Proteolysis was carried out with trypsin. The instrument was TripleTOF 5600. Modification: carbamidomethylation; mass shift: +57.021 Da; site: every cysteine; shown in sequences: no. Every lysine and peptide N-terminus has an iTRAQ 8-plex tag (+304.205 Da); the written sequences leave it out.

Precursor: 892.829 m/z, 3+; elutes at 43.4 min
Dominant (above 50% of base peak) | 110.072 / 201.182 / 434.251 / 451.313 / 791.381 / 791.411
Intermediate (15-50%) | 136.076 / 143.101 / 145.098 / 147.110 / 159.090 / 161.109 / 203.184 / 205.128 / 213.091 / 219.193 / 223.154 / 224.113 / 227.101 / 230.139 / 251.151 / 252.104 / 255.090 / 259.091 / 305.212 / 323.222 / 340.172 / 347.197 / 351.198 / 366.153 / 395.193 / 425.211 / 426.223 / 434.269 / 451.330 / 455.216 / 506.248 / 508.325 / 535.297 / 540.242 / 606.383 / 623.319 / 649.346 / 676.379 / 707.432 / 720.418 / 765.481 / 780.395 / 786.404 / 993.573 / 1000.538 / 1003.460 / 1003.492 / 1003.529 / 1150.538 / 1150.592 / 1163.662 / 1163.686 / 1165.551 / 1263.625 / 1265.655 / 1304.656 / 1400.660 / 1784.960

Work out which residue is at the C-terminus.
K, lysine.

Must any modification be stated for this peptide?
No, none.

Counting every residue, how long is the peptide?
It has 18 residues.

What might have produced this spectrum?
#1 EIEDPDFIHIGIDINSIK (0.99)

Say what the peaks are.
110.072 -> immonium H, 305.212 -> intact tag, 434.251 -> b1+, 451.313 -> y1+, 676.379 -> b3+, 707.432 -> y10++, 765.481 -> y4+, 791.411 -> b4+, 993.573 -> y6+, 1003.492 -> b6+, 1150.538 -> b7+, 1163.686 -> y8+, 1263.625 -> b8+

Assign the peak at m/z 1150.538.
What appears at m/z 1150.538 is b7+, namely the first 7 residues (EIEDPDF), charge 1+.

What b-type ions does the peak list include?
b1, b3, b4, b6, b7 and b8.

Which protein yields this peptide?
Legume lectin domain-containing protein (Ahy_B07g086330, A0A444Y9I6), residues 134 to 151.